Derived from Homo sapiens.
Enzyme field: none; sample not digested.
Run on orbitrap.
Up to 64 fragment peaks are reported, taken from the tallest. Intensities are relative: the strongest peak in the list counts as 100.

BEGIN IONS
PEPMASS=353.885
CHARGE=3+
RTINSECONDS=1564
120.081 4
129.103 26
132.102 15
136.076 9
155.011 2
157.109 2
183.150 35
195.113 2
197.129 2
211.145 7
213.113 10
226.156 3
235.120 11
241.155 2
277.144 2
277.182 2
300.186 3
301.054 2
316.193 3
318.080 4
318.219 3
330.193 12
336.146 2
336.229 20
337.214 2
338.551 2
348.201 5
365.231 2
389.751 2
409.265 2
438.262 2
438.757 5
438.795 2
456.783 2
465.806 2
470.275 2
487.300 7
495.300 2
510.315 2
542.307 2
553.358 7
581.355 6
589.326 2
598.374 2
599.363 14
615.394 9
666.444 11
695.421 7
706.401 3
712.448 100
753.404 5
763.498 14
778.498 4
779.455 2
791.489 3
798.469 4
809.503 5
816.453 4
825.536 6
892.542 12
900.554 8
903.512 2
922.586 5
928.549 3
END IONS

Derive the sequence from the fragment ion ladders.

Precursor record: m/z 353.885 | charge 3+ | neutral mass 1058.633 Da.

y ladder (C-terminus first), start = water + proton (19.018):
y1 132.102: +113.084 = L/I
y ion 487.300: +355.198 = a gap that this step does not resolve
y ion 615.394: +128.094 = K
y ion 712.448: +97.054 = P
y ion 825.536: +113.088 = L/I
y ion 922.586: +97.050 = P
From the last y ion to the intact peptide (MH+): 137.05 = H

b series, reading in from the N-terminus, initial value a proton (1.007):
b2 235.120: +234.113 = a gap that may be A + Y, or F + S, or H + P (this step gives no order)
b3 348.201: +113.081 = L/I
b ion 928.549: +580.348 = a gap that this step does not resolve
Last b -> MH+ - H2O (whole peptide): 113.08 = L/I

Reading, N- to C-terminus: HPLPK<355.198>L (unresolved stretches are given as masses). Any L could be I.

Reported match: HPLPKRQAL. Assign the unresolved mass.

The gap of 355.198 is RQA, calculated 355.197.
The peptide's calculated mass is 1058.635 Da.

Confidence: 99%
Fragment matches: y1 132.102, internal PL-28 183.150, internal PL 211.145, internal PK 226.156, b2 235.120, b3-18 330.193, b3 348.201, b6(2+) 365.231, y4-17 470.275, y4 487.300, internal PKRQ 510.315, internal PKRQA 581.355, y5-17 598.374, y5 615.394, y6-17 695.421, y6 712.448, y7 825.536, a8 900.554, y8 922.586, b8 928.549